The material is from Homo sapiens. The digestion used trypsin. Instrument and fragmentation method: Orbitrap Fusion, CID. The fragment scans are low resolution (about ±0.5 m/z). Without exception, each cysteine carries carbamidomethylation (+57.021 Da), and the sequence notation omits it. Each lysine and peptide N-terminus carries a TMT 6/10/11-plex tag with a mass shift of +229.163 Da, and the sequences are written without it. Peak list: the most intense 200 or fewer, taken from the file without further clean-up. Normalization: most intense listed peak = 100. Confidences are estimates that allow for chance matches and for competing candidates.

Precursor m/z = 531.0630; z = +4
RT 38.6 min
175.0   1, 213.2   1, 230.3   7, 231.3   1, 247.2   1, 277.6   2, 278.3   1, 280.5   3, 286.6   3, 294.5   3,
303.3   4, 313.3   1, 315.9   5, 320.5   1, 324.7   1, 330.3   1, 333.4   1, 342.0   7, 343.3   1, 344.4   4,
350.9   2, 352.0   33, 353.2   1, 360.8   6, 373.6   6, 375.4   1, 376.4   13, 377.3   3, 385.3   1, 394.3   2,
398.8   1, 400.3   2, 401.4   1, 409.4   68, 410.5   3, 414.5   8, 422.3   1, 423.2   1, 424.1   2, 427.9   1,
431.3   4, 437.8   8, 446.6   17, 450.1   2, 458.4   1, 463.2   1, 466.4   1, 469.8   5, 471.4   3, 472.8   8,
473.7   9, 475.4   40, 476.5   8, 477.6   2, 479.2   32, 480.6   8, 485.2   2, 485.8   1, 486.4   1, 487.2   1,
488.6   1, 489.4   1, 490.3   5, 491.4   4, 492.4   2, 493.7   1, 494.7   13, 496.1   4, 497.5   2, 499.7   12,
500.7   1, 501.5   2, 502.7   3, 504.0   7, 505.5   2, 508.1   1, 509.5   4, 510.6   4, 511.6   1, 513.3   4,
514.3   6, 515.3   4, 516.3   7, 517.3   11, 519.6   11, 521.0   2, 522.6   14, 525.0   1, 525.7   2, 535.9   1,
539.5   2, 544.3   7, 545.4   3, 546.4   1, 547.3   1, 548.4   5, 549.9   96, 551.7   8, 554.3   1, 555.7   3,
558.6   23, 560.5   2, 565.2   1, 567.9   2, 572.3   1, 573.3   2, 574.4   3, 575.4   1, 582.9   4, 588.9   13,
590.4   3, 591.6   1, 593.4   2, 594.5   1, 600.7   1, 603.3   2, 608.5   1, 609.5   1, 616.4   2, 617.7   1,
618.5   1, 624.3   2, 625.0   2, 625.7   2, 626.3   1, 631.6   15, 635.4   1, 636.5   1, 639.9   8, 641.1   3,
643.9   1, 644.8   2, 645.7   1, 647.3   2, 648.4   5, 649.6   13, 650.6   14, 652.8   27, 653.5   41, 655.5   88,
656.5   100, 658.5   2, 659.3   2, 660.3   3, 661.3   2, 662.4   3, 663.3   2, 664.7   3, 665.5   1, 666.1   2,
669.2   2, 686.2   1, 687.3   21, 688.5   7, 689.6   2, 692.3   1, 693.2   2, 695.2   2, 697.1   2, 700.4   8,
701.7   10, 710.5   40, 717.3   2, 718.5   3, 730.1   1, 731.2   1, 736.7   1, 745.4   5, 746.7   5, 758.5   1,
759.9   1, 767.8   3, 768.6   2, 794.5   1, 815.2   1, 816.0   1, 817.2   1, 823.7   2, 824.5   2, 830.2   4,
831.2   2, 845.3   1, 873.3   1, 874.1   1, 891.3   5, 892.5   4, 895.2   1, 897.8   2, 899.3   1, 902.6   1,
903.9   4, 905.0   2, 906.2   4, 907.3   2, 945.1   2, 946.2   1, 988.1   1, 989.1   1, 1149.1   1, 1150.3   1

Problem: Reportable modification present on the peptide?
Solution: Modifications to report: none.

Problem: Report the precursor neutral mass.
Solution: In daltons, 2120.223, from (m/z − 1.00728) × 4.

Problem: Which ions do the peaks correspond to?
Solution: 352.0: b2++ | 376.4: y1 | 377.3: y1 iso1 | 409.4: b3++ | 475.4: y2 | 476.5: y2 iso1 | 479.2: b8+++ | 494.7: b5++ or y6-H2O++ | 558.6: b6++ | 590.4: y3 | 652.8: y9++ | 687.3: y4 | 688.5: y4 iso1 | 701.7: y10-H2O++ | 710.5: y10++

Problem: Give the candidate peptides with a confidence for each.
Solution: {"KDDGLQYRPDVK": 0.99}

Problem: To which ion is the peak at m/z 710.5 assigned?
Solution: Peak at m/z 710.5, assigned y10++: the last 10 residues (DGLQYRPDVK), charge 2+.

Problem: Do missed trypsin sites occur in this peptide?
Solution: Yes, 1; the enzyme did not cut after K1.